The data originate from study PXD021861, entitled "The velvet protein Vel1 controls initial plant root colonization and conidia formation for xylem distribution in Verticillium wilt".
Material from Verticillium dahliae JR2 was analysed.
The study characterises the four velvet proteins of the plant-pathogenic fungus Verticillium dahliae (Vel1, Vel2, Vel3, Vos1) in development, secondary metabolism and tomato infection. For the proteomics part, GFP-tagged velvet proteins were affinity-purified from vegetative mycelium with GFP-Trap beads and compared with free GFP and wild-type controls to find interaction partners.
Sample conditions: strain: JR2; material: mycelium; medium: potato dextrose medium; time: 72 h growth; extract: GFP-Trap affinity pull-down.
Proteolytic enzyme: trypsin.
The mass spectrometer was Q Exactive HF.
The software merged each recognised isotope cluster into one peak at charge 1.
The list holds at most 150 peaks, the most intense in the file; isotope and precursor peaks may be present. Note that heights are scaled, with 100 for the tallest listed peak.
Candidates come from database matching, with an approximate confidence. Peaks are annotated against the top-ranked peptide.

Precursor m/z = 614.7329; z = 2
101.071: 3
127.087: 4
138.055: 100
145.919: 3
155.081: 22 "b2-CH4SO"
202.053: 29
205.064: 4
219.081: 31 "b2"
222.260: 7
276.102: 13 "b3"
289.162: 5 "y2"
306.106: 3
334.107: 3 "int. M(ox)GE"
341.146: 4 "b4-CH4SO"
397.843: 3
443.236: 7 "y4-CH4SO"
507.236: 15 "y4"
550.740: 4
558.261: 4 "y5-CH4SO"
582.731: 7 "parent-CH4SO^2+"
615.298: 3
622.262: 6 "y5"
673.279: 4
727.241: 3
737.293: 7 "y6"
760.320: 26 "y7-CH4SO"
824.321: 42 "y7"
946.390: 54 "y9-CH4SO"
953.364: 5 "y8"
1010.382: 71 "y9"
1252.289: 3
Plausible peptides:
1. AM(ox)GESDDAM(ox)NR (99%)
Mods: oxidation on M2 and oxidation on M9
Molecular formula: C44H73N15O22S2
Theoretical neutral mass: 1227.4496 Da
Precursor error: +1.3 ppm
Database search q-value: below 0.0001
Protein match: 40S ribosomal protein S21 (BJF96_g9534, A0A2J8BQT4)
Residues: 61-71
Taxon: Verticillium dahliae
Measured neutral mass: 1227.451 Da